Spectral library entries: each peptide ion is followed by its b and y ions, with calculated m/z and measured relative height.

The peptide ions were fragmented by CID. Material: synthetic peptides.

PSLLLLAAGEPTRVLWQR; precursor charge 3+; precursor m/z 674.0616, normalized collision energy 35
[298.1761,0.110] = b3
[411.2602,0.130] = b4
[429.2589,0.010] = y6 2+
[479.7827,0.020] = y7 2+
[489.2568,0.010] = y3
[524.3442,0.170] = b5
[528.3091,0.130] = y8 2+
[592.8304,0.160] = y9 2+
[602.3409,0.020] = y4
[621.3411,0.860] = y10 2+
[637.4283,0.160] = b6
[656.8597,0.270] = y11 2+
[660.3877,0.020] = b13 2+
[692.3782,0.430] = y12 2+
[708.4655,0.090] = b7
[709.9219,0.050] = b14 2+
[748.9202,0.570] = y13 2+
[779.5026,0.120] = b8
[805.4623,1.000] = y14 2+
[836.5240,0.030] = b9
[862.0043,0.560] = y15 2+
[918.5463,0.490] = y16 2+
[958.5581,0.020] = y7
[962.0624,0.310] = y17 2+
[965.5666,0.030] = b10

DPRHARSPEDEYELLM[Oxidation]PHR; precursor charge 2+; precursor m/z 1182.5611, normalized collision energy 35
[1046.5126,0.060] = b9
[1076.5212,0.020] = y17 2+
[1095.5052,0.010] = b18 2+
[1125.0476,1.000] = y18 2+
[1161.5396,0.030] = b10
[1203.5826,0.050] = y9
[1318.6096,0.020] = y10

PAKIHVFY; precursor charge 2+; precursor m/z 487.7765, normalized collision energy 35
[169.0972,0.040] = b2
[182.0812,0.060] = y1
[283.1421,0.010] = y4 2+
[297.1921,0.040] = b3
[323.7054,0.060] = b6 2+
[329.1496,0.330] = y2
[397.2396,1.000] = b7 2+
[403.7316,0.020] = y6 2+
[410.2762,0.050] = b4
[428.2180,0.020] = y3
[439.2502,0.020] = y7 2+
[547.3351,0.110] = b5
[565.2769,0.050] = y4
[646.4035,0.360] = b6
[678.3610,0.050] = y5
[793.4719,0.070] = b7
[806.4559,0.120] = y6
[877.4930,0.060] = y7

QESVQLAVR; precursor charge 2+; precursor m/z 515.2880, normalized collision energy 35
[175.1190,0.270] = y1
[258.1085,0.100] = b2
[274.1874,0.400] = y2
[293.6872,0.030] = y5 2+
[343.2214,0.040] = y6 2+
[345.2245,0.750] = y3
[386.7374,0.090] = y7 2+
[444.2089,0.040] = b4
[458.3085,0.640] = y4
[572.2675,0.020] = b5
[586.3671,1.000] = y5
[685.3515,0.090] = b6
[756.3887,0.040] = b7
[772.4676,0.360] = y7
[855.4570,0.080] = b8
[901.5101,0.020] = y8

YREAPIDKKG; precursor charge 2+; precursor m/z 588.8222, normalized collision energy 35
[204.1343,0.140] = y2
[320.1717,0.020] = b2
[332.2292,0.320] = y3
[447.2562,0.020] = y4
[449.2143,0.020] = b3
[487.2587,0.020] = b8 2+
[520.2514,0.070] = b4
[551.3062,0.940] = b9 2+
[657.3930,0.030] = y6
[728.4301,0.020] = y7
[730.3882,0.160] = b6
[845.4152,1.000] = b7
[857.4727,0.020] = y8
[973.5101,0.540] = b8

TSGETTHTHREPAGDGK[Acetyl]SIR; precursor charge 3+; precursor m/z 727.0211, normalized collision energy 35
[288.2030,0.020] = y2
[301.6847,0.020] = y5 2+
[357.6563,0.020] = b7 2+
[375.2350,0.030] = y3
[423.2274,0.020] = y8 2+
[471.7538,0.060] = y9 2+
[476.1987,0.020] = b5
[554.7601,0.130] = b10 2+
[577.2464,0.100] = b6
[602.3621,0.590] = y5
[614.3256,0.190] = y11 2+
[619.2814,0.290] = b11 2+
[682.8551,0.320] = y12 2+
[703.3264,0.120] = b13 2+
[714.3053,0.140] = b7
[717.3890,1.000] = y6
[731.8371,0.020] = b14 2+
[733.3790,0.100] = y13 2+
[774.4105,0.130] = y7
[789.3506,0.350] = b15 2+
[801.9084,0.490] = y14 2+
[815.3530,0.050] = b8
[817.8613,0.020] = b16 2+
[845.4476,0.060] = y8
[852.4323,0.150] = y15 2+
[902.9141,0.370] = b17 2+
[942.5003,0.470] = y9
[946.4301,0.030] = b18 2+
[952.4119,0.050] = b9
[967.4774,0.150] = y17 2+
[995.9881,0.380] = y18 2+
[1002.9721,0.050] = b19 2+
[1071.5430,0.090] = y10
[1108.5131,0.050] = b10
[1237.5557,0.040] = b11

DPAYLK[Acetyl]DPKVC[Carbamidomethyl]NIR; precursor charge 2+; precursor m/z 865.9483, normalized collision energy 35
[284.1241,0.030] = b3
[402.2459,0.010] = y3
[447.1874,0.050] = b4
[560.2715,0.090] = b5
[562.2766,0.090] = y4
[586.3162,0.020] = y9 2+
[642.8583,0.050] = y10 2+
[661.3450,0.030] = y5
[724.3900,0.060] = y11 2+
[730.3770,0.180] = b6
[759.9085,0.090] = y12 2+
[808.4349,1.000] = y13 2+
[845.4039,0.250] = b7
[886.4927,0.660] = y7
[1001.5197,0.140] = y8
[1169.6201,0.030] = b10
[1171.6252,0.100] = y9
[1284.7092,0.070] = y10
[1447.7726,0.020] = y11

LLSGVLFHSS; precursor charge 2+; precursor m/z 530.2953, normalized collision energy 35
[193.0819,0.030] = y2
[227.1754,0.310] = b2
[314.2074,0.080] = b3
[330.1408,0.080] = y3
[345.1845,0.010] = y6 2+
[371.2289,0.060] = b4
[373.6952,0.010] = y7 2+
[417.2112,0.110] = y8 2+
[434.2580,0.040] = b8 2+
[470.2973,0.280] = b5
[473.7533,0.060] = y9 2+
[477.2092,0.340] = y4
[477.7740,0.140] = b9 2+
[583.3813,0.160] = b6
[590.2933,0.410] = y5
[689.3617,0.040] = y6
[730.4498,0.070] = b7
[746.3832,0.130] = y7
[833.4152,1.000] = y8
[867.5087,0.110] = b8
[946.4993,0.030] = y9
[954.5407,0.010] = b9

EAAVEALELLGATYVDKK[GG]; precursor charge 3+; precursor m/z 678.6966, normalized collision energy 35
[498.2614,0.010] = y8 2+
[554.8035,0.010] = y9 2+
[603.3461,0.020] = y4
[732.4089,0.110] = y12 2+
[766.4094,0.010] = y5
[767.9274,0.140] = y13 2+
[832.4487,1.000] = y14 2+
[881.9829,0.040] = y15 2+
[917.5015,0.030] = y16 2+
[995.5156,0.010] = y8

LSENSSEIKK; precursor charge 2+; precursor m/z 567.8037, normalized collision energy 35
[201.1234,0.070] = b2
[275.2078,0.080] = y2
[330.1660,0.020] = b3
[388.2918,0.120] = y3
[403.2243,0.060] = y7 2+
[444.2089,0.030] = b4
[467.7456,0.340] = y8 2+
[494.7509,0.010] = b9 2+
[511.2617,1.000] = y9 2+
[517.3344,0.050] = y4
[531.2409,0.040] = b5
[604.3665,0.150] = y5
[691.3985,0.220] = y6
[747.3156,0.050] = b7
[805.4414,0.360] = y7
[860.3996,0.050] = b8
[934.4840,0.290] = y8
[988.4946,0.040] = b9
[1021.5161,0.130] = y9